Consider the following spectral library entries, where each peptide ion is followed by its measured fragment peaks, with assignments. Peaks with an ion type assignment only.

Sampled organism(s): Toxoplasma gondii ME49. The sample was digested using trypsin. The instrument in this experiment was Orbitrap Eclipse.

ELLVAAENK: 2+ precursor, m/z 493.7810
744.423/38 <y7>
631.341/56 <y6>
532.273/85 <y5>
461.235/28 <y4>
390.199/11 <y3>
372.187/10 <y3-18>
338.208/17 <b3-18>
261.156/27 <y2>
244.129/10 <y2-17>
243.135/36 <b2>
215.139/83 <a2>
129.102/21 <y1-18>
102.055/9 <a1>
86.096/100 <immonium L/I>
84.044/13 <immonium E-18>
Match probability: 99%

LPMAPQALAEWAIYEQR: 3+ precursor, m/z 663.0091
1279.659/9 <b12>
1165.565/11 <y9>
1094.527/18 <y8>
1076.519/7 <y8-18>
1022.537/49 <b10>
965.488/38 <y7>
893.487/21 <b9>
822.455/26 <b8>
779.408/81 <y6>
708.369/89 <y5>
638.334/13 <b6>
610.322/10 <PQALAE internal>
595.285/94 <y4>
578.260/7 <y4-17>
432.221/25 <y3>
413.224/10 <b4>
410.240/10 <PQAL internal>
303.178/33 <y2>
297.157/10 <APQ internal>
286.152/9 <y2-17>
226.118/8 <PQ internal>
175.119/18 <y1>
159.091/100 <immonium W>
136.075/16 <immonium Y>
Match probability: 99%

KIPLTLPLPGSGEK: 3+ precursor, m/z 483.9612
784.416/19 <y8>
687.368/8 <y7>
666.455/26 <b6>
638.459/14 <a6>
574.283/100 <y6>
556.273/9 <y6-18>
553.370/9 <b5>
535.361/11 <b5-18>
477.231/12 <y5>
428.176/13 <PGSGE internal>
425.274/15 <IPLT internal>
420.210/6 <y4>
312.190/17 <PLT internal>
294.181/13 <PLT-18 internal>
287.644/9 <y6^2>
147.112/7 <y1>
129.102/18 <y1-18>
Match probability: 99%

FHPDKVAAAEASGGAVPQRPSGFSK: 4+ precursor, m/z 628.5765
1003.534/100 <y9>
986.516/8 <y9-17>
944.492/12 <y20^2+i>
943.994/10 <y20^2>
894.959/26 <y19^2+i>
894.457/20 <y19^2>
859.440/13 <y18^2+i>
858.943/10 <y18^2>
823.420/14 <y17^2>
787.904/12 <y16^2>
743.391/26 <y23^3+i>
743.056/16 <y23^3>
723.883/23 <y15^2+i>
723.379/23 <y15^2>
687.862/31 <y14^2>
644.346/21 <y13^2>
615.834/8 <y12^2>
582.327/9 <PDKVAA internal>
551.808/8 <y10^2>
511.287/9 <PDKVA internal>
502.271/33 <y9^2>
440.251/16 <PDKV internal>
341.183/13 <PDK internal>
285.135/98 <b2>
273.120/12 <ASGG internal>
257.140/24 <a2>
129.102/14 <y1-18>
110.071/10 <immonium H>
Match probability: 99%